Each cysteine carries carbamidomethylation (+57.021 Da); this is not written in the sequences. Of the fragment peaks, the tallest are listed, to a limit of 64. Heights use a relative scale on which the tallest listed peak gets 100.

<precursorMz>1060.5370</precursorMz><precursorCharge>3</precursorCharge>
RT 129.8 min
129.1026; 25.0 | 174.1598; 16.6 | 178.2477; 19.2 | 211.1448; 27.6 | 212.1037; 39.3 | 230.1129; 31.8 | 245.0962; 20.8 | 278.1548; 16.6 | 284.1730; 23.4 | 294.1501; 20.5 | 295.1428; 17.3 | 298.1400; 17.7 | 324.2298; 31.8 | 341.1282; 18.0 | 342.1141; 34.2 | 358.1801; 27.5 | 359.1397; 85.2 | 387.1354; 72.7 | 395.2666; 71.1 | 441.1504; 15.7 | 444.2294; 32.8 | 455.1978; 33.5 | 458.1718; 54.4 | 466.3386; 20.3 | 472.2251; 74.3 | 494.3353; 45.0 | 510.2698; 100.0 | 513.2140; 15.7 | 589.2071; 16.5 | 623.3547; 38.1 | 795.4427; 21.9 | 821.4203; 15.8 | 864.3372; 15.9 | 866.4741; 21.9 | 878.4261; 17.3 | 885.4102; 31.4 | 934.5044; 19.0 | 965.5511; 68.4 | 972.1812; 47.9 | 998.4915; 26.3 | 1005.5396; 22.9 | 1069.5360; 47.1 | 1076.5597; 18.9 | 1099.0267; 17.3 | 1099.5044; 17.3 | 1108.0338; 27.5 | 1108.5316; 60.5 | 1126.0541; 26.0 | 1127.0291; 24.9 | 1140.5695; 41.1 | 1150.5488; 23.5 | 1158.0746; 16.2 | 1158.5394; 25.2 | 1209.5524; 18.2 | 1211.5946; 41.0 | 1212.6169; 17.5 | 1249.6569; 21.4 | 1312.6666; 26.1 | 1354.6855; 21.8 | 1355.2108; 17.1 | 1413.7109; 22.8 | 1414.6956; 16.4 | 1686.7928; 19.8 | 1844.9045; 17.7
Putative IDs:
  NPM(ox)LPLIAVPTTAGTGSETTAAAIM(ox)DLPEHK (firm, 99%)
Modified residues: oxidation on M3 and oxidation on M25
Chemical formula: C137H227N35O47S2
Calculated monoisotopic mass: 3178.5890 Da
Precursor mass error: +0.1 ppm
Intensity explained: 70%
Bond coverage: 18 of 30
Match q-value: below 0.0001
Species: Caenorhabditis elegans
Order not shown by the fragments: N1-P2, P5-I7, P10-A13, G14-T15, G16-E18, M25-D26, P28-E29, H30-K31
What each peak is: 284.1730: y2 | 510.2698: y4 | 623.3547: y5 | 885.4102: y7 | 998.4915: y8 | 1069.5360: y9 | 1140.5695: y10 | 1211.5946: y11 | 1312.6666: y12 | 1413.7109: y13 | 1686.7928: y16 | 1844.9045: y18 | 1108.0338: y22²⁺ | 1354.6855: y27²⁺ | 212.1037: b2 | 359.1397: b3 | 472.2251: b4 | 795.4427: b7 | 866.4741: b8 | 965.5511: b9 | 129.1026: y1-H2O | 821.4203: y7-CH4SO | 934.5044: y8-CH4SO | 1005.5396: y9-CH4SO | 1099.0267: y22-H2O²⁺ | 1099.5044: y22-NH3²⁺ | 295.1428: b3-CH4SO | 341.1282: b3-H2O | 342.1141: b3-NH3 | 455.1978: b4-NH3 | 444.2294: a4 | 211.1448: int. LP | 230.1129: int. TAG | 245.0962: int. PM(ox) | 324.2298: int. LPL | 358.1801: int. PM(ox)L | 395.2666: int. PLIA | 494.3353: int. PLIAV | 1108.5316: y22²⁺ isotope

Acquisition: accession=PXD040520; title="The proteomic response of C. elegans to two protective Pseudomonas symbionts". In terms of species, the sample is from Caenorhabditis elegans. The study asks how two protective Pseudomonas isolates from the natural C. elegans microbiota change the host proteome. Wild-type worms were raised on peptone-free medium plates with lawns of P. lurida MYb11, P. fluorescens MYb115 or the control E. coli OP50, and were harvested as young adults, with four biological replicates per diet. About 1,500 worms per replicate were lysed with SDS/guanidinium buffer, sonicated with glass beads, reduced, alkylated and digested by SP3. Label-free DDA HCD nanoLC-MS/MS used a 2 h gradient on a 50 cm C18 column with an Orbitrap Fusion Lumos. Experimental condition: material: whole body; genotype: wild type; treatment: Escherichia coli OP50 (control); time: 12 h post L4 (young adult); medium: peptone-free medium plates. Protein cleavage by trypsin. The mass spectrometer used was Orbitrap Fusion Lumos, with HCD as the fragmentation method.